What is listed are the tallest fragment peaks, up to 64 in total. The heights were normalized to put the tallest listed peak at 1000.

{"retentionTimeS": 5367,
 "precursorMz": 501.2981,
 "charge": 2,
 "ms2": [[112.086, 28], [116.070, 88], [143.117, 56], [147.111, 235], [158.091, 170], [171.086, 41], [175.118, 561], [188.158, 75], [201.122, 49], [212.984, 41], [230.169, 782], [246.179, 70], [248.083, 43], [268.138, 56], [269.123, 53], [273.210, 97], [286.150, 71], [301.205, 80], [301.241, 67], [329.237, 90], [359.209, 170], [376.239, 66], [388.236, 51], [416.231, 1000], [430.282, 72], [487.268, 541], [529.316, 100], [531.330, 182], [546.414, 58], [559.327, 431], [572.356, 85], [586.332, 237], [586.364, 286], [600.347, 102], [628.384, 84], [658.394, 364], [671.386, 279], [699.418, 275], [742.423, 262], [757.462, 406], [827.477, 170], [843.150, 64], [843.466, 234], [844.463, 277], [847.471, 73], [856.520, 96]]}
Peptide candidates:
1. [TMT6plex]-ADLGLQR: 0.98
Mods: a TMT 6/10/11-plex tag on the N-terminus
Molecular formula: C40[13C]4H77N12[15N]O13
Calculated mass: 1000.5868 Da
Neutral mass: 1000.582 Da
Residues the ladder does not order: none
Fragment matches: R-NH3 immonium (112.086); y1-NH3 (158.091); y1 (175.118); whole tag (230.169); a1 (273.210); y2-NH3 (286.150); b1 (301.205); a2 (388.236); b2 (416.231); b3 (529.316); b4 (586.332); y5 (586.364); b5 (699.418); b6 (827.477)

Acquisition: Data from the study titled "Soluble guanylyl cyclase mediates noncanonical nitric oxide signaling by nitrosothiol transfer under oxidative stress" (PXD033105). Organisms in this study: Mus musculus and Rattus norvegicus. Proteolysis was carried out with trypsin. Spectra from Q Exactive HF.